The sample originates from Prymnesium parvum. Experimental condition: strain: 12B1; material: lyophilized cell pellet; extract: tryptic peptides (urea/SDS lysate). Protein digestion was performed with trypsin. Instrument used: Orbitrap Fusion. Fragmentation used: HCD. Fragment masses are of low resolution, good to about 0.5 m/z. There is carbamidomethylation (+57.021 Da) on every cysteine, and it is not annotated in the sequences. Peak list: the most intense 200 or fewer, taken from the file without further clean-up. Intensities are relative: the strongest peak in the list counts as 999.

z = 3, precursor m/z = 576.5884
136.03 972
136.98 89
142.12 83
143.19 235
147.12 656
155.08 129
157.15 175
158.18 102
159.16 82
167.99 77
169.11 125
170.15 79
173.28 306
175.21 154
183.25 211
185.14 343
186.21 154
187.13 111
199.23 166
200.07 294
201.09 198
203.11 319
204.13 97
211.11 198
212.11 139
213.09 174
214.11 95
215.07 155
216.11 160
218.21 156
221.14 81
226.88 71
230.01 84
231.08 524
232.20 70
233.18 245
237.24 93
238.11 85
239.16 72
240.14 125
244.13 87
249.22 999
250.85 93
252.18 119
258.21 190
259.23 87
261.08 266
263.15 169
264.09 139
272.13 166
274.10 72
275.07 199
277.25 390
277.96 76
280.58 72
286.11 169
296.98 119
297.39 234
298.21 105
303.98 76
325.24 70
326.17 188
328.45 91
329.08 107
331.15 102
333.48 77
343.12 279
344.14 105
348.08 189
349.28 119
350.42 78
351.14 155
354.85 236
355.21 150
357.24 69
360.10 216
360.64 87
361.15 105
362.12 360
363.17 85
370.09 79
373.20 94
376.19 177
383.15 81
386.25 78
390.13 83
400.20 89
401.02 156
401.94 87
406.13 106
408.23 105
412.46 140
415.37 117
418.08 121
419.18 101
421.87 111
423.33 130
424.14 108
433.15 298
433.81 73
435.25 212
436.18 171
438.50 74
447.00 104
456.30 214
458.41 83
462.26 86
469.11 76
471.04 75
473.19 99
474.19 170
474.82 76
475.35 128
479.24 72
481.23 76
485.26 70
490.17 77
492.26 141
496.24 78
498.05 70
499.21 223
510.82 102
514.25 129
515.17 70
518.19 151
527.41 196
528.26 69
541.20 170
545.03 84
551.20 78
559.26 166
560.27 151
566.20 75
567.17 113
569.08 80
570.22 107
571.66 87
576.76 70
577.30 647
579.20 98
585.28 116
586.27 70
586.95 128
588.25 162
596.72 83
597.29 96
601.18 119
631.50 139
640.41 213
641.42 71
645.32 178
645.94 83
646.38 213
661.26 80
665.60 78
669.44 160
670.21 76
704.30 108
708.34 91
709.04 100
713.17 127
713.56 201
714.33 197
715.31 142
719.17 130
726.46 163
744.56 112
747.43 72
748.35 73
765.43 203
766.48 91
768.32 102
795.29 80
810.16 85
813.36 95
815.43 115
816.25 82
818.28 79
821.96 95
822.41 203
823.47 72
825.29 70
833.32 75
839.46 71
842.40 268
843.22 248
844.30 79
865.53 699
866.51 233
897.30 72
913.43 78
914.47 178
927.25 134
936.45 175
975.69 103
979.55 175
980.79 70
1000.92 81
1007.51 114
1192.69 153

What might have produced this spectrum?
1. TEELGDVAAEFMCQK	99%

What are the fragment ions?
147.12 = y1+ | 203.11 = a2+ | 231.08 = b2+ | 275.07 = y2+ | 360.10 = b3+ | 408.23 = b8++ | 435.25 = y3+ | 473.19 = b4+ | 566.20 = y4+ | 645.32 = b6+ | 713.17 = y5+ | 815.43 = b8+ | 825.29 = y6-NH3+ | 842.40 = y6+ | 913.43 = y7+

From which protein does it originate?
leucine--tRNA ligase (AB1Y20_009959, A0AB34K324), residues 537 to 551.